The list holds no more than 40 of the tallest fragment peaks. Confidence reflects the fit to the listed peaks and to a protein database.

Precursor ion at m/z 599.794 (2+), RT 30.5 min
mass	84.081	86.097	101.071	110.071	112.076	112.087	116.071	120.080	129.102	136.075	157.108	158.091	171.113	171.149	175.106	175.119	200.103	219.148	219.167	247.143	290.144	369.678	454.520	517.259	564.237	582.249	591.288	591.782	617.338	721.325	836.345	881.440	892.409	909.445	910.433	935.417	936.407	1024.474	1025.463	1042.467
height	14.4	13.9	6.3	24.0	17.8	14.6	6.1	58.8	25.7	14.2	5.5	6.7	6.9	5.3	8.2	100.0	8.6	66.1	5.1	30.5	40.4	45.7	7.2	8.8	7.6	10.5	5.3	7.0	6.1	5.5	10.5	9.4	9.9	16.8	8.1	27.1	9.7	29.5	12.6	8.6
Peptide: FVVDRYEDR 99%
Formula: C53H79N15O17 | Monoisotopic mass: 1197.5778 Da | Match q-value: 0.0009 | Measured neutral mass: 1197.573 Da | Order taken from the database: F1-V2, V3-D4, Y6-E7
Labelled peaks:
- 175.119: y1
- 290.144: y2
- 582.249: y4
- 369.678: y5²⁺
- 247.143: b2
- 617.338: b5
- 909.445: b7
- 1024.474: b8
- 157.108: y1-H2O
- 158.091: y1-NH3
- 564.237: y4-H2O
- 721.325: y5-NH3
- 836.345: y6-NH3
- 935.417: y7-NH3
- 517.259: y8-H2O²⁺
- 892.409: b7-NH3
- 219.148: a2
- 112.087: R-NH3 immonium
- 120.080: F immonium
- 136.075: Y immonium

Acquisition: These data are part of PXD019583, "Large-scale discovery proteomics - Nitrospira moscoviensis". Biological source: Nitrospira moscoviensis. Experimental condition: run type: fraction series; strain: M-1; genome: NZ_CP011801.1; material: cells; medium: NOB mineral salts medium with nitrite; setting: membrane bioreactor, steady state; extract: soluble protein fraction, high pH reversed-phase fractionated; fraction: high pH fraction 3. Cleavage enzyme: trypsin. Source instrument: Q Exactive.